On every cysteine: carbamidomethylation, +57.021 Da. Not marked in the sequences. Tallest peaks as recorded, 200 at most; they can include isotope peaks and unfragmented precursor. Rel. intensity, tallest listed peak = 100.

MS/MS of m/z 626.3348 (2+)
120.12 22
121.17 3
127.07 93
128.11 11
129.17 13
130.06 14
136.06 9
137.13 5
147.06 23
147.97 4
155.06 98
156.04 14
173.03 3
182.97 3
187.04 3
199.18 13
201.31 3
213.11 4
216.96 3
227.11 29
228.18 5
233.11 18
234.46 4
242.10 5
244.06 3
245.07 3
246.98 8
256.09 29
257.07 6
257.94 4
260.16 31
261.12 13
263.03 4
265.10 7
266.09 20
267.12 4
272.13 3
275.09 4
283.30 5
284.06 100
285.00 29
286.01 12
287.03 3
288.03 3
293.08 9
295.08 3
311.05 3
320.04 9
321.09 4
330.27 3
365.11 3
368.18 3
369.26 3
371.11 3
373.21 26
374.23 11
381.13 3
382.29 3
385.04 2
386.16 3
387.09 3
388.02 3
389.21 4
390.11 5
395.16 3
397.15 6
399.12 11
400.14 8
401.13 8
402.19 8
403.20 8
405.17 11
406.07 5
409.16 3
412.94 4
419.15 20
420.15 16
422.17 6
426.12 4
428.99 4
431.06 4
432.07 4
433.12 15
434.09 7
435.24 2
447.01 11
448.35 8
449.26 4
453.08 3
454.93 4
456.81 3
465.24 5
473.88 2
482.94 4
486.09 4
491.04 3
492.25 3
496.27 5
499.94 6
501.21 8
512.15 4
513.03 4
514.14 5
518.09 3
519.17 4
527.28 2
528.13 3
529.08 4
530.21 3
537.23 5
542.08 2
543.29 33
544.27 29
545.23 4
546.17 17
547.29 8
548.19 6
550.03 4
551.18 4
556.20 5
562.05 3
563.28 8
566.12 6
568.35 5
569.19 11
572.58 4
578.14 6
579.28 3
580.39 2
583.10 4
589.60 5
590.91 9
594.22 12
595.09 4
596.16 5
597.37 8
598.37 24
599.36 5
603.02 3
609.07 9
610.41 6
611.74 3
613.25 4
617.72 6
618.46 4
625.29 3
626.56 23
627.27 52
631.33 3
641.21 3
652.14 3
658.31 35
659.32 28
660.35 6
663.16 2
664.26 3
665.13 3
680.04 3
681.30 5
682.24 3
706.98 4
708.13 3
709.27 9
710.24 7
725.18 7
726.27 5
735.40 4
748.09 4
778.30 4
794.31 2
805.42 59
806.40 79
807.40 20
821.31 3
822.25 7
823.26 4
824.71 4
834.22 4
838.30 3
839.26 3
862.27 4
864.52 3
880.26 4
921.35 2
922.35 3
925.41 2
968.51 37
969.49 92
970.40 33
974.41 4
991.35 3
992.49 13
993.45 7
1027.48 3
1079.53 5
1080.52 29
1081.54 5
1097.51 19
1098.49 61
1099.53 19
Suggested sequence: GPEYFDGLIIK
Probability: 0.99
Modified residues: none; Molecular formula: C60H90N12O17; Monoisotopic mass: 1250.6547 Da; Error: +0.3 ppm; Matched intensity: 37%; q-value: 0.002; From protein: Titin (TTN, Q8WZ42); Location: 28888-28898
Peaks accounted for: y1 (147.06); y2 (260.16); y3 (373.21); y5 (543.29); y6 (658.31); y7 (805.42); y8 (968.51); y9 (1097.51); b2 (155.06); b3 (284.06); b4 (447.01); b5 (594.22); b6 (709.27); b9 (992.49); y1-NH3 (130.06); y9-H2O (1079.53); y9-NH3 (1080.52); b3-H2O (266.09); b9-H2O (974.41); a2 (127.07); a3 (256.09); a4 (419.15); imm(F) (120.12); imm(Y) (136.06); b5 13C (595.09); b9 13C (993.45); y9-NH3 13C (1081.54)

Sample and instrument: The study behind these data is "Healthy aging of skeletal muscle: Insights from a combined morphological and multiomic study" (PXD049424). Taxon: Homo sapiens. The sample: material: skeletal muscle biopsy; clinical group: healthy (no neuromuscular disorder); extract: whole tissue protein lysate, tryptic digest. Protease for the digest: trypsin. These are HCD spectra acquired on Orbitrap Fusion Lumos. MS2 resolution: low (0.5 m/z tolerance).